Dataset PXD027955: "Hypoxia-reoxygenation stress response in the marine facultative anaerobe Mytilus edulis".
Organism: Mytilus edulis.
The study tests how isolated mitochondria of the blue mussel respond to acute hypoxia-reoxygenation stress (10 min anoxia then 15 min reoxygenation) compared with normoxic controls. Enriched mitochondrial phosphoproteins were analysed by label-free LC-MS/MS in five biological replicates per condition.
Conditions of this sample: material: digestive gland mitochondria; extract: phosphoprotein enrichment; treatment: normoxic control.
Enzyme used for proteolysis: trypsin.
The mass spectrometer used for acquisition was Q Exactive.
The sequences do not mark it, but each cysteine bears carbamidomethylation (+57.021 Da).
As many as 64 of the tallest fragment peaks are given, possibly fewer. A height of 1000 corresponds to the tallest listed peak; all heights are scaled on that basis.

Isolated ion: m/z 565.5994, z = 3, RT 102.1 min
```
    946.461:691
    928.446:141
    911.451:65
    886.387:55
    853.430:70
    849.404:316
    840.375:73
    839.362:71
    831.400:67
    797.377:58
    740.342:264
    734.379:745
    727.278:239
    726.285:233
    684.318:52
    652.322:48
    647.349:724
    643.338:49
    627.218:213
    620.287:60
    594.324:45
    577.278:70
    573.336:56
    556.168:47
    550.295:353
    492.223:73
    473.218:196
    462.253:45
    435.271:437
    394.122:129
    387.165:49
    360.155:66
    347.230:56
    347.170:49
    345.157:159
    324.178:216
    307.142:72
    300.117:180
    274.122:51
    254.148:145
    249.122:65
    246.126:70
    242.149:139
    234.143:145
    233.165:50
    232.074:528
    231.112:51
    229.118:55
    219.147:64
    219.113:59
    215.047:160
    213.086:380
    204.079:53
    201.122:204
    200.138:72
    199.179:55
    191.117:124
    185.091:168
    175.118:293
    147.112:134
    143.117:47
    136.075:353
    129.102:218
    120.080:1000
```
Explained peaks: y1 = 175.118, y3 = 435.271, y4 = 550.295, y5 = 647.349, y5++ = 324.178, y6 = 734.379, y7 = 849.404, y8 = 946.461, b2 = 232.074, b3 = 345.157, b4 = 473.218, b5 = 620.287, y7-H2O = 831.400, y8-H2O = 928.446, a2 = 204.079, int(SP) = 185.091, int(PD) = 213.086, int(IQ) = 242.149, int(CI-CO) = 246.126, int(CI) = 274.122, int(PDS) = 300.117, int(PDF) = 360.155, Imm-F = 120.080
Candidate: ACIQFEPDSPDFIR [very high, 99%]
Elemental formula: C75H111N19O24S; Explained intensity: 63%; Bonds covered: 11 of 13; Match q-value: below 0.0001; Neutral mass: 1693.776 Da
Another precursor seems to contribute: DNGMHAVIIYDDLSK/3 at m/z 564.28, with y1 = 147.112, y2 = 234.143, y3 = 347.230, y4 = 462.253, y5 = 577.278, y6 = 740.342, y7 = 853.430